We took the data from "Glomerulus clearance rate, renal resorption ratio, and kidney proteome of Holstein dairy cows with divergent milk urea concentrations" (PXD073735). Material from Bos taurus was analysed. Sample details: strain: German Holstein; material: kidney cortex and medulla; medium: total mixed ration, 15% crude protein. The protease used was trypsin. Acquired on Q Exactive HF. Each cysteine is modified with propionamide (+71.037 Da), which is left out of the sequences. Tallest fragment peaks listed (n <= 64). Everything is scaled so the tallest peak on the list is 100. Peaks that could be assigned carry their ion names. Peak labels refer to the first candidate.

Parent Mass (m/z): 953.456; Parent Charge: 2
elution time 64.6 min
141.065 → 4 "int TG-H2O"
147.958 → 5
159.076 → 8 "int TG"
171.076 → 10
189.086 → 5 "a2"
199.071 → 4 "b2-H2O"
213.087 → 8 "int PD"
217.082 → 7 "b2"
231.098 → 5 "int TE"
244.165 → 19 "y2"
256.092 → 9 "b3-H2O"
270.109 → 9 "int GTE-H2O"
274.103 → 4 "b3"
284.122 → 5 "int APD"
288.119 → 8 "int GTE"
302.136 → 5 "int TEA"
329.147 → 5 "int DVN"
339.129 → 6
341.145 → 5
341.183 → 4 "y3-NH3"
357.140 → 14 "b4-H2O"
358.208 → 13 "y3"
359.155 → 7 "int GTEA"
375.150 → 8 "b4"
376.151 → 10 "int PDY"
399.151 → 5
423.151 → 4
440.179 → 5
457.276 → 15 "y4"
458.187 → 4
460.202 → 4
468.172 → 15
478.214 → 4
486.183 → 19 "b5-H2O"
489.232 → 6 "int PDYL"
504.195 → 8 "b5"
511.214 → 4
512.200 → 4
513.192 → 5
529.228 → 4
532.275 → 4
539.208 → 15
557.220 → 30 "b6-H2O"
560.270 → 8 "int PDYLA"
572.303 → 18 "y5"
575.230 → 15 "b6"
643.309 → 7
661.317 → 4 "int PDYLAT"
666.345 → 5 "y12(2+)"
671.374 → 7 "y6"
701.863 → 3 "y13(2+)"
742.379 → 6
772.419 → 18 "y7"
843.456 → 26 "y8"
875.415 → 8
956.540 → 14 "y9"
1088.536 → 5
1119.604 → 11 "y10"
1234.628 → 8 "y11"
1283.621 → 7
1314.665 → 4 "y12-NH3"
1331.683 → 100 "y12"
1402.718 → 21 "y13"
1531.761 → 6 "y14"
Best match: N(+0.98)TGTEAPDYLATVDVNPK (0.99)
Modifications: deamidation on N1
Chemical formula: C82H128N20O32
Calculated mass: 1904.9004 Da
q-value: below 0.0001
Protein: Methanethiol oxidase (SELENBP1, Q2KJ32)
Neutral mass: 1904.897 Da
Order not fixed by the main ion series: N1-T2, P17-K18